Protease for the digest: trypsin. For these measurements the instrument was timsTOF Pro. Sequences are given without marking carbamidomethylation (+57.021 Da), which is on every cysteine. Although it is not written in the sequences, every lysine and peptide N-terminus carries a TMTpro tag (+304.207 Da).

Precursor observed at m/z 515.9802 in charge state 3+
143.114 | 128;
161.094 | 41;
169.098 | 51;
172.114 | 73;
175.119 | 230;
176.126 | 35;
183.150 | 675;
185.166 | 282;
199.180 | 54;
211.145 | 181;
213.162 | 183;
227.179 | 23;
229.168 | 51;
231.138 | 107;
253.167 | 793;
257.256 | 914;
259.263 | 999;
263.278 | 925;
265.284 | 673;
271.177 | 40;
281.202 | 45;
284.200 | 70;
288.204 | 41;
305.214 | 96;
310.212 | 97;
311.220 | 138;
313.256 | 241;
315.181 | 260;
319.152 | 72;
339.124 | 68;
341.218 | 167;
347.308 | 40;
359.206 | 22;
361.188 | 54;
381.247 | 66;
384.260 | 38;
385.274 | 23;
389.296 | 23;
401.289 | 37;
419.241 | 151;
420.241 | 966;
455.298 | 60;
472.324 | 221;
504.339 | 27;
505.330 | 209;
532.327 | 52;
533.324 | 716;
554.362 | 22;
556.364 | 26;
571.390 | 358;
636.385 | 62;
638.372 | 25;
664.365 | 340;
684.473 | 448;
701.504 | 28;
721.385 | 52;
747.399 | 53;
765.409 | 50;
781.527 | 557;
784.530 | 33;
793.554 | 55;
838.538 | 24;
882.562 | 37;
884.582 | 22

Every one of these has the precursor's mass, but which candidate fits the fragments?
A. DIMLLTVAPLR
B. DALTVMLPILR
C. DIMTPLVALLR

Candidate C. Matched b and y ions: 6 for A, 4 for B and 12 for C.

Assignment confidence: very strong, 99%
Annotation: 175.119 y1 +R; 288.204 y2 +L; 401.289 y3 +L; 472.324 y4 +A; 571.390 y5 +V; 684.473 y6 +L; 781.527 y7 +P; 882.562 y8 +T; 420.241 b1 +D; 533.324 b2 +I; 664.365 b3 +M; 765.409 b4 +T; 271.177 y2-NH3; 384.260 y3-NH3; 455.298 y4-NH3; 554.362 y5-NH3; 747.399 b4-H2O; 505.330 a2; 310.212 PLV internal; 381.247 PLVA internal; 305.214 intact tag